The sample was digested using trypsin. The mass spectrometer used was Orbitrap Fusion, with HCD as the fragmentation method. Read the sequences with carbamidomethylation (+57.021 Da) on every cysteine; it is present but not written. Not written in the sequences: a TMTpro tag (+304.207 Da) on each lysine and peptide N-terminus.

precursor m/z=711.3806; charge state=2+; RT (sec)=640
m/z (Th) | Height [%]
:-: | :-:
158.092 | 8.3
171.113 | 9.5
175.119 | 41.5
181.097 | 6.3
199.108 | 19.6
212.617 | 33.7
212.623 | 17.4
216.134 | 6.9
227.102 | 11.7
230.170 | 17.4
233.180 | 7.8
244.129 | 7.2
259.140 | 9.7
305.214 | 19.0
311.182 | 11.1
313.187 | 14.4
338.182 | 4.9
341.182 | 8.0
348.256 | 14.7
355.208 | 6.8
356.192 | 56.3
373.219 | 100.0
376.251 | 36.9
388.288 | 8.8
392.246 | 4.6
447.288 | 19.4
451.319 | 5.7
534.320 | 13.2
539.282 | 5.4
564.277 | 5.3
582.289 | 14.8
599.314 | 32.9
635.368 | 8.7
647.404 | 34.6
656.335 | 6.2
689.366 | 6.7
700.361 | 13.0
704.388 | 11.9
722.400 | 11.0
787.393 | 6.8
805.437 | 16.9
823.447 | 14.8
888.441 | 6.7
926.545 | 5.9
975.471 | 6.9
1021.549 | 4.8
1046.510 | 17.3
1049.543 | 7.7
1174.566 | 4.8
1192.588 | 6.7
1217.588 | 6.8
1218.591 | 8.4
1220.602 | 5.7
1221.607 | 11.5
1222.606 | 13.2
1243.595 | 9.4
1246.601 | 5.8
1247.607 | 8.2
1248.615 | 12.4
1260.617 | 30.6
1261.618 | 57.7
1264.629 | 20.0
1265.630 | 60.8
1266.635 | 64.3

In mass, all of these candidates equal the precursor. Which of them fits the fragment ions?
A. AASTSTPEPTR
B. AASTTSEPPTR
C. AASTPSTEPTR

A; AASTSTPEPTR. Matches (b and y ions) = 15 for A, 13 for B and 11 for C.

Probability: 0.99
Marked peaks: y1 = 175.12 | y3 = 373.22 | y5 = 599.31 | y6 = 700.36 | y7 = 787.39 | y8 = 888.44 | y9 = 975.47 | y10 = 1046.51 | b1 = 376.25 | b2 = 447.29 | b3 = 534.32 | b4 = 635.37 | b5 = 722.40 | b6 = 823.45 | b8 = 1049.54 | y1-NH3 = 158.09 | y2-NH3 = 259.14 | y3-H2O = 355.21 | y3-NH3 = 356.19 | y5-NH3 = 582.29 | b5-H2O = 704.39 | b6-H2O = 805.44 | a1 = 348.26 | a8 = 1021.55 | internal TP-CO = 171.11 | internal TP-H2O = 181.10 | internal TP = 199.11 | internal PE = 227.10 | intact tag = 305.21